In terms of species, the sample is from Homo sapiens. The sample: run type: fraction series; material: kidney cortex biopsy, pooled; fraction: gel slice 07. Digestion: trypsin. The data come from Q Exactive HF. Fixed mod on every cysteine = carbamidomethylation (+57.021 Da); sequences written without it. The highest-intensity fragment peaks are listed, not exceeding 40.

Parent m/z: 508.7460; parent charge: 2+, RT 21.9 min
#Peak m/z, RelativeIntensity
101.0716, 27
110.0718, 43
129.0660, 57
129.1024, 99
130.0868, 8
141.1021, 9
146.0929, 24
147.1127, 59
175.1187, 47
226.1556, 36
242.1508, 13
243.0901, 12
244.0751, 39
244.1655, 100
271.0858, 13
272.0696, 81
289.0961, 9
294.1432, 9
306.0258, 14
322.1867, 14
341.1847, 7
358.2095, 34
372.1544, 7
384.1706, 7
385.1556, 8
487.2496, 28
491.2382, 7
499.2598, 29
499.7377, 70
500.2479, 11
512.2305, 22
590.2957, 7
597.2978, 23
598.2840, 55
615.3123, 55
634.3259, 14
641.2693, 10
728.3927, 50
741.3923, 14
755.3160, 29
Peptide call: QCLQENPK
Est. probability: 99%
Modified residues: only the fixed ones | Molecular formula: C41H69N13O15S | Calculated monoisotopic mass: 1015.4757 Da | Mass error: +1.7 ppm | Intensity explained: 71% | Backbone bonds with an ion: 6 of 7 | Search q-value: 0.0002 | Source protein: Presequence protease, mitochondrial (PITRM1, Q5JRX3) | Location: 476-483
Peak annotations: 147.1127 [y1], 244.1655 [y2], 358.2095 [y3], 487.2496 [y4], 615.3123 [y5], 728.3927 [y6], 289.0961 [b2], 129.1024 [y1-18], 130.0868 [y1-17], 226.1556 [y2-18], 341.1847 [y3-17], 597.2978 [y5-18], 598.2840 [y5-17], 271.0858 [b2-18], 272.0696 [b2-17], 384.1706 [b3-18], 385.1556 [b3-17], 512.2305 [b4-18], 641.2693 [b5-18], 755.3160 [b6-18], 101.0716 [a1], 499.7377 [p-18(2+)], 242.1508 [int LQ], 372.1544 [int QEN]